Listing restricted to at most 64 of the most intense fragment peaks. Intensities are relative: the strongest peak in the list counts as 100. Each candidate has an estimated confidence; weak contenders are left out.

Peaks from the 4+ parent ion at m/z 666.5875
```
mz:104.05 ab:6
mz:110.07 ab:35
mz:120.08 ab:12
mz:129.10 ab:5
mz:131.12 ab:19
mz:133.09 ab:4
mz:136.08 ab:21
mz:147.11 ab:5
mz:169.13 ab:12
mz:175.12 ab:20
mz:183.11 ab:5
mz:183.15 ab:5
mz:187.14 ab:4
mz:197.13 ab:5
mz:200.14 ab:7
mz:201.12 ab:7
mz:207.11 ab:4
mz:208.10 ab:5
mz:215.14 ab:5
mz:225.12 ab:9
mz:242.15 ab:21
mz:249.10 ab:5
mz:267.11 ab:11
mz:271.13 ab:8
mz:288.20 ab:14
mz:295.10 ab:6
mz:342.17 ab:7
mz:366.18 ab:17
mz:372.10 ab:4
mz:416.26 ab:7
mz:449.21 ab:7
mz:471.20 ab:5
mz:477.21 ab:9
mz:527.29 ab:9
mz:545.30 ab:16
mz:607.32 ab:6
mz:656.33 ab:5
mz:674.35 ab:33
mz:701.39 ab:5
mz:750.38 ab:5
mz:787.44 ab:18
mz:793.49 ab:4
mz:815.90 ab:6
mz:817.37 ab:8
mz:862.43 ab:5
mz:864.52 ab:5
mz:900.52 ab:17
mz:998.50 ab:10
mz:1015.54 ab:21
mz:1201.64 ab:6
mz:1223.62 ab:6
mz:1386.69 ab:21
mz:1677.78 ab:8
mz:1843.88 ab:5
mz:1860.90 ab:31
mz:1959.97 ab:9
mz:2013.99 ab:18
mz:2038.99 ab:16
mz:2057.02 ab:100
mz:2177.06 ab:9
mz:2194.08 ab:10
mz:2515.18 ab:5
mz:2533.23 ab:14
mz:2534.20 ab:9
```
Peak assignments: y17 (2057.02) | immonium H (110.07) | y5 (674.35) | y15 (1860.90) | immonium Y (136.08) | b2 (242.15) | y11 (1386.69) | y1 (175.12) | y6 (787.44) | int VEH (366.18) | y7 (900.52) | y4 (545.30) | y17-H2O (2038.99) | y2 (288.20) | y21-NH3 (2533.23) | int PV-CO (169.13) | int EH (267.11) | y18 (2194.08) | y16 (1959.97) | y4-H2O (527.29) | y18-NH3 (2177.06) | b2-NH3 (225.12) | int VT (201.12) | y3 (416.26) | y10 (1223.62) | immonium M (104.05) | b5 (607.32) | int VT-H2O (183.11) | int EH-H2O (249.10) | int PV (197.13) | y12^2 (750.38) | y5-H2O (656.33) | y15-NH3 (1843.88)
Putative IDs:
#1 IQVEHPVTEMIYSVDLIEEQIR with a sodium ion in place of a proton (+21.982 Da); the site is not settled (90%)
Observed mass: 2662.321 Da

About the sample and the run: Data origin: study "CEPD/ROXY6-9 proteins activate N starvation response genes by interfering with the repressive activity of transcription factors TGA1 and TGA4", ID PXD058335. The analysed material came from Arabidopsis thaliana. Sample conditions: strain: Col-0; material: root; treatment: biotin 150 µM, 1 h; extract: streptavidin pull-down of biotinylated proteins. The enzyme used for digestion was trypsin. Instrument | Q Exactive HF. Processing: isotope clusters collapsed and converted to charge 1; other peaks left as measured.